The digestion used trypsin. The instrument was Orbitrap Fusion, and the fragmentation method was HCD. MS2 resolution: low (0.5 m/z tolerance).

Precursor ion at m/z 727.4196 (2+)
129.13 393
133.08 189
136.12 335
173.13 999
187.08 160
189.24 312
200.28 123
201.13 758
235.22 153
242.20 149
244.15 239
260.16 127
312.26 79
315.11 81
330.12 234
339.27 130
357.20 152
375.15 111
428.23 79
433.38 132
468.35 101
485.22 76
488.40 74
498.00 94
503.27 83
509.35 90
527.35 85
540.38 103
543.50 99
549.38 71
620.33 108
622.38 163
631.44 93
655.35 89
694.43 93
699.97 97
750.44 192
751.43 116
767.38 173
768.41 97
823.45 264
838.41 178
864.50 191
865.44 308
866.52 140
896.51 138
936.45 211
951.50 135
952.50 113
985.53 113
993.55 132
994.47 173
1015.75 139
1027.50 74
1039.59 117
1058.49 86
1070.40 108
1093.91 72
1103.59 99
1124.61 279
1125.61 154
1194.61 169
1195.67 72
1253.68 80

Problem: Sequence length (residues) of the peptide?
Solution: Residues: 14.

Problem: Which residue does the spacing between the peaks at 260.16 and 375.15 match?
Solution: The gap amounts to 114.99; the matching residue is aspartate (D) at residue mass 115.03.

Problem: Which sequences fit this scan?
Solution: SIEPLKVALQDAGL
Confidence in the match: high, 99%

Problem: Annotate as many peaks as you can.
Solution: y2 = 189.24, y3 = 260.16, y4 = 375.15, y5 = 503.27, y10 = 1027.50, y11 = 1124.61, y12 = 1253.68, b2 = 201.13, b3 = 330.12, b7 = 767.38, b8 = 838.41, b9 = 951.50, b11 = 1194.61, y5-H2O = 485.22, y9-H2O = 896.51, b3-H2O = 312.26, b7-NH3 = 750.44, a2 = 173.13, b5 or b10^2 = 540.38, b7-NH3 isotope = 751.43, y11 isotope = 1125.61, b11 isotope = 1195.67

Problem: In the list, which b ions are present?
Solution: b2, b3, b7, b8, b9 and b11.

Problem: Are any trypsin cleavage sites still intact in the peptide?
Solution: missed=1; after K6.